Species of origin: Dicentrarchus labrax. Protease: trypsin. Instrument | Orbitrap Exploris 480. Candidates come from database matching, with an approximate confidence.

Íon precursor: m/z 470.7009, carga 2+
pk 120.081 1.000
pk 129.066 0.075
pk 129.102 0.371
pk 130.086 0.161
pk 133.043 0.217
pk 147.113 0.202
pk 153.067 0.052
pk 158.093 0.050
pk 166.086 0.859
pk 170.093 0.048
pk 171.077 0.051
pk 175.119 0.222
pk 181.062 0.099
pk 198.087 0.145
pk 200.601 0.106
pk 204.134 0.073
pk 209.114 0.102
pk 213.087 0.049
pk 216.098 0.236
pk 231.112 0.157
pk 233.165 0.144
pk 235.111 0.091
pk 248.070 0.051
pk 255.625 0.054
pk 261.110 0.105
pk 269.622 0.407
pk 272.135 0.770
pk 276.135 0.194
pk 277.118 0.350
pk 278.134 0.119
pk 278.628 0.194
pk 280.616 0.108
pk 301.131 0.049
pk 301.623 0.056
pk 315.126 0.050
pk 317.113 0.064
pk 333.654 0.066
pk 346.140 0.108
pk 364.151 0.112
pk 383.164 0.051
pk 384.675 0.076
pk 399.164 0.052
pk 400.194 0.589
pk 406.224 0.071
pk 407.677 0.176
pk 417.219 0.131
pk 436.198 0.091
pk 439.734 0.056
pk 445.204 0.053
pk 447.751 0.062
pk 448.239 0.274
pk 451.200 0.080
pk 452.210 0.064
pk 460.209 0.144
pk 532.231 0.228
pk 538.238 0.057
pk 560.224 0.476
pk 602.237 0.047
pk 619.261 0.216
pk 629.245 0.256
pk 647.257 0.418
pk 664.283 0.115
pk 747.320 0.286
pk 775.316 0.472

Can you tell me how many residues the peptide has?
7 amino acid residues.

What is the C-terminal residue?
Phenylalanine (F).

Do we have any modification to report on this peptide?
Yes. Modification entry: carbamidomethylation on C4.

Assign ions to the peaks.
120.081 [immonium F], 133.043 [immonium C(cam)], 166.086 [y1+], 198.087 [int. SQ-H2O], 216.098 [int. SQ], 248.070 [int. C(+57.02)S], 272.135 [b2+], 276.135 [y2-H2O+], 277.118 [y2-NH3+], 280.616 [b4++], 315.126 [b5-H2O++], 364.151 [y3-NH3+], 383.164 [b3-NH3+], 400.194 [b3+], 532.231 [a4+], 560.224 [b4+], 619.261 [a5+], 629.245 [b5-H2O+], 647.257 [b5+], 747.320 [a6+], 775.316 [b6+]

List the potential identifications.
RDQC(+57.02)SQF (almost certain, 98%)

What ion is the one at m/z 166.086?
The peak at m/z 166.086 comes from y1+, that is, the last residue (F), charge 1+.

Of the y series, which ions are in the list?
y1.

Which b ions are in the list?
b2, b3, b4, b5 and b6.